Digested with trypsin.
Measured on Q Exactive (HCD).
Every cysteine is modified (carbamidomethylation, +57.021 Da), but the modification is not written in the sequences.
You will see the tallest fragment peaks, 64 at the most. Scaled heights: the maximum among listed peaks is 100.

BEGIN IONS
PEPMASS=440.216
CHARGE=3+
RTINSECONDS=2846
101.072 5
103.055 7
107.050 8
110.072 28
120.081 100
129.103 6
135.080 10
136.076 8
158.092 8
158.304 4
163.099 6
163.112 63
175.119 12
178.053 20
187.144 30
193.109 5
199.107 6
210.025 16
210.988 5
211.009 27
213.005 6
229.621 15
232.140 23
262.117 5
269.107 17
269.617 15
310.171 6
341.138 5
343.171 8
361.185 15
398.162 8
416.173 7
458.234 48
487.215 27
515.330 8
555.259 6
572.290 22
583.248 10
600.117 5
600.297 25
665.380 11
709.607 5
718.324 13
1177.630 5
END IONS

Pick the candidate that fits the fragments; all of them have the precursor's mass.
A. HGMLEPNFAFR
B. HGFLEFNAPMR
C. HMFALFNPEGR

It's C: HMFALFNPEGR.

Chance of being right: 99%
Fragment matches: 110.072 -> imm. H | 120.081 -> imm. F | 158.092 -> y(1)-NH3 | 175.119 -> y(1) | 229.621 -> y(4)^2 | 232.140 -> y(2) | 262.117 -> internal-FN | 269.107 -> b(2) | 343.171 -> y(3)-H2O | 361.185 -> y(3) | 398.162 -> b(3)-H2O | 416.173 -> b(3) | 458.234 -> y(4) | 487.215 -> b(4) | 555.259 -> y(5)-NH3 | 572.290 -> y(5) | 600.297 -> b(5)